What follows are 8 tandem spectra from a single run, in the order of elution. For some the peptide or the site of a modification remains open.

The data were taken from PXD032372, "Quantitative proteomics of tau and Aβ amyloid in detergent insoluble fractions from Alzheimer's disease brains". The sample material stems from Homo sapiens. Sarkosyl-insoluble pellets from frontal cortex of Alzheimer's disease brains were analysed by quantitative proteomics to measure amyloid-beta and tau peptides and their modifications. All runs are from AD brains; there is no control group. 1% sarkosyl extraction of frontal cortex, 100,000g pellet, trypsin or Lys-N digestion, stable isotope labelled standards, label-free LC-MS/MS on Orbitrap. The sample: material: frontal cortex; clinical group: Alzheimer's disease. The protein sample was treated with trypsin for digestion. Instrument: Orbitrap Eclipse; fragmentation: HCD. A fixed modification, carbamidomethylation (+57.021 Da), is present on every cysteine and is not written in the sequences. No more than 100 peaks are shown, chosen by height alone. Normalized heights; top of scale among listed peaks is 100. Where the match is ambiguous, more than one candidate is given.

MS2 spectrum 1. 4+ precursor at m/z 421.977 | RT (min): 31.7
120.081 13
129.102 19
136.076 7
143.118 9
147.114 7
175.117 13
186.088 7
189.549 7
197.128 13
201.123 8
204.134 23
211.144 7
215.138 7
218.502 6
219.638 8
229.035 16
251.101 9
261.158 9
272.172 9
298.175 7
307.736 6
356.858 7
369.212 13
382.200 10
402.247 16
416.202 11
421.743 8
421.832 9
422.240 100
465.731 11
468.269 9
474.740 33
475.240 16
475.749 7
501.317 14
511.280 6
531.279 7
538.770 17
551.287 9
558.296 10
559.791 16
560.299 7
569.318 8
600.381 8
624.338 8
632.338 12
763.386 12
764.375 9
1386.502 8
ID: APLSPTGLGQGHTGHVR [99%]
Elemental formula: C72H117N25O22 | Neutral mass: 1683.879 Da
Ions assigned: 175.12 (y1), 298.18 (PLS internal), 369.21 (b4), 382.20 (y7^2+), 465.73 (y9-H2O^2+), 468.27 (y4), 474.74 (y9^2+), 475.24 (y9^2+ iso1), 531.28 (y10^2+), 551.29 (y11-NH3^2+), 559.79 (y11^2+), 569.32 (y5), 624.34 (b7), 763.39 (y7)

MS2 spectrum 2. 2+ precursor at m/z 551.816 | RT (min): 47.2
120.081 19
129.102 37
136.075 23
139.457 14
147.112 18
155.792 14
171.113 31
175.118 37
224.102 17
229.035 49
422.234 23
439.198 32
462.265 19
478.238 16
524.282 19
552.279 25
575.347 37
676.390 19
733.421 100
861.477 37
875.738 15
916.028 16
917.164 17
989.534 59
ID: IGAQGTISLSR [99%]
Elemental formula: C46H83N15O16 | Neutral mass: 1101.617 Da
Ions assigned: 171.11 (b2), 175.12 (y1), 422.23 (y8-H2O^2+), 462.27 (y4), 575.35 (y5), 676.39 (y6), 733.42 (y7), 861.48 (y8), 989.53 (y10)

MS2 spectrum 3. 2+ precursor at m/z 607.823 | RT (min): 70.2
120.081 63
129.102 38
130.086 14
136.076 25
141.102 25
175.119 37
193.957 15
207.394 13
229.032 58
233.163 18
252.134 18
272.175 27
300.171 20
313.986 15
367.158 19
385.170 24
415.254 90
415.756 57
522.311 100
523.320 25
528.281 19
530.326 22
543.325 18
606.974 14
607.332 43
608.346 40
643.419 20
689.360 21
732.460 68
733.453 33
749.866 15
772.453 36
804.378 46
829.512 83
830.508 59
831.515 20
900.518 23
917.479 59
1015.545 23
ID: GAADQELELLR [90%]
Elemental formula: C51H87N15O19 | Neutral mass: 1213.631 Da
Ions assigned: 175.12 (y1), 530.33 (y4), 643.42 (y5), 772.45 (y6), 900.52 (y7), 1015.55 (y8)

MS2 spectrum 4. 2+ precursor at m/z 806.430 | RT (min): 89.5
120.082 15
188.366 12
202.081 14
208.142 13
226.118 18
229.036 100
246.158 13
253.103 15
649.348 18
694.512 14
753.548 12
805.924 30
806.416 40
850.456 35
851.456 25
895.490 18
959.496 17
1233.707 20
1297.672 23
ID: NSLPQIPM(ox)LNLEAR [90%]
Elemental formula: C69H118N20O22S | Neutral mass: 1610.845 Da
Ions assigned: 202.08 (b2), 246.16 (y2), 649.35 (y11^2+), 895.49 (y8-CH4SO), 959.50 (y8), 1297.67 (y11)

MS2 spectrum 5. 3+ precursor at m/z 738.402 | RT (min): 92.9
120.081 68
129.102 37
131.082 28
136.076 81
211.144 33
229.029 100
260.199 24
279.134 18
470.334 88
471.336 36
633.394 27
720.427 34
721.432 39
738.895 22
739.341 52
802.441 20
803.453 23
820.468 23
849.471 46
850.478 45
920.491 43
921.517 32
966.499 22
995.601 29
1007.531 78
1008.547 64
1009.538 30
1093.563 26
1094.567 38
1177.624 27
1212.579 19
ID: IKDLGQFYAGLSAESYPIIK [99%]
Elemental formula: C104H161N23O30 | Neutral mass: 2212.184 Da
Ions assigned: 120.08 (imm. F), 129.10 (y1-H2O), 136.08 (imm. Y), 211.14 (PI internal), 260.20 (y2), 470.33 (y4), 471.34 (y4 iso1), 633.39 (y5), 720.43 (y6), 802.44 (b7), 849.47 (y7), 850.48 (y7 iso1), 920.49 (y8), 1007.53 (y9), 1093.56 (b10), 1177.62 (y11)

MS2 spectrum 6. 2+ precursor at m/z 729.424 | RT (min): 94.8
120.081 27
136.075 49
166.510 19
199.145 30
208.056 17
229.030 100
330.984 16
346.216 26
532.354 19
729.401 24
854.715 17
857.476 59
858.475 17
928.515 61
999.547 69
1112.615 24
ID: RGLQISTTAAQIAK [60%]
Neutral mass: 1456.833 Da
Ions assigned: 857.48 (b8), 858.48 (b8 iso1), 928.52 (b9), 999.55 (b10)

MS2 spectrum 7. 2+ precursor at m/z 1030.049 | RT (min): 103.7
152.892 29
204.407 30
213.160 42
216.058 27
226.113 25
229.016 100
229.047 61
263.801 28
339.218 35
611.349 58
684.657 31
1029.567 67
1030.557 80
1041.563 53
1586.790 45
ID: VLFICTANVTDTIPEPLR [60%]
Neutral mass: 2058.083 Da
Ions assigned: 213.16 (b2), 611.35 (y5), 1041.56 (y9), 1586.79 (y14)

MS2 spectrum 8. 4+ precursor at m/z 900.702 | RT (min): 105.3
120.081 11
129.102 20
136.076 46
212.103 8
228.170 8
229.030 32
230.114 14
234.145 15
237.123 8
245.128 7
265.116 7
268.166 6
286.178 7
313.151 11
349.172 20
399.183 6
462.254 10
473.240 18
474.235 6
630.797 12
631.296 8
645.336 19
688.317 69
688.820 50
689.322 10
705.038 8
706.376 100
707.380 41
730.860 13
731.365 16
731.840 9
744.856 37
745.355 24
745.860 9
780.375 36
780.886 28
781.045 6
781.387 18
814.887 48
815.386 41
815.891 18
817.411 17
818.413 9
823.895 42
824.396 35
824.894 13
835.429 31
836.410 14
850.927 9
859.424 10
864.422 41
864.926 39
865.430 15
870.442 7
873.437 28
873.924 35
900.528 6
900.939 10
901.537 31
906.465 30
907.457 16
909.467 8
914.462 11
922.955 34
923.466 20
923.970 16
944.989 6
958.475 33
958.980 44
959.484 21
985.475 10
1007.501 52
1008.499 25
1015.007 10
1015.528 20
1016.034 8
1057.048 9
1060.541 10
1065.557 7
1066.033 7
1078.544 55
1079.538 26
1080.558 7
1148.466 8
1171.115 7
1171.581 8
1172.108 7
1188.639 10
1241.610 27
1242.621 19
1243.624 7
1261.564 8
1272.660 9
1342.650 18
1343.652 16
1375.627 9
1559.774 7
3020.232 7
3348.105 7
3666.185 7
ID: VKVENHYDFQDIASVVALTQTYATAEPFIDSK [99%]
Elemental formula: C163H247N39O53 | Neutral mass: 3598.779 Da
Ions assigned: 120.08 (imm. F), 129.10 (y1-H2O), 136.08 (imm. Y), 212.10 (TQ-H2O internal), 228.17 (b2), 230.11 (TQ internal), 234.15 (y2), 237.12 (TY-CO internal), 245.13 (PF internal), 265.12 (TY internal), 268.17 (SVV-H2O internal), 286.18 (SVV internal), 349.17 (y3), 462.25 (y4), 473.24 (PFID internal), 630.80 (b10^2+), 631.30 (b10^2+ iso1), 688.32 (b11^2+), 688.82 (b11^2+ iso1), 689.32 (b11^2+ iso2), 706.38 (y6), 707.38 (y6 iso1), 744.86 (b12^2+), 745.36 (b12^2+ iso1), 745.86 (b12^2+ iso2), 780.38 (b13^2+), 814.89 (b14-H2O^2+), 815.39 (b14-H2O^2+ iso1), 815.89 (b14-H2O^2+ iso2), 817.41 (y7-H2O), 818.41 (y7-H2O iso1), 823.90 (b14^2+), 824.40 (b14^2+ iso1), 824.89 (b14^2+ iso2), 835.43 (y7), 864.42 (b15-H2O^2+), 864.93 (b15-H2O^2+ iso1), 865.43 (b15-H2O^2+ iso2), 870.44 (b7), 873.44 (b15^2+), 906.47 (y8), 914.46 (b16-NH3^2+), 922.96 (b16^2+), 958.48 (b17^2+), 958.98 (b17^2+ iso1), 959.48 (b17^2+ iso2), 985.48 (b8), 1007.50 (y9), 1008.50 (y9 iso1), 1015.01 (b18^2+), 1057.05 (b19-NH3^2+), 1060.54 (y10-H2O), 1065.56 (b19^2+), 1078.54 (y10), 1171.12 (b21-H2O^2+), 1171.58 (b21-NH3^2+), 1241.61 (y11), 1242.62 (y11 iso1), 1243.62 (y11 iso2), 1342.65 (y12), 1343.65 (y12 iso1), 1375.63 (b11), 1559.77 (b13)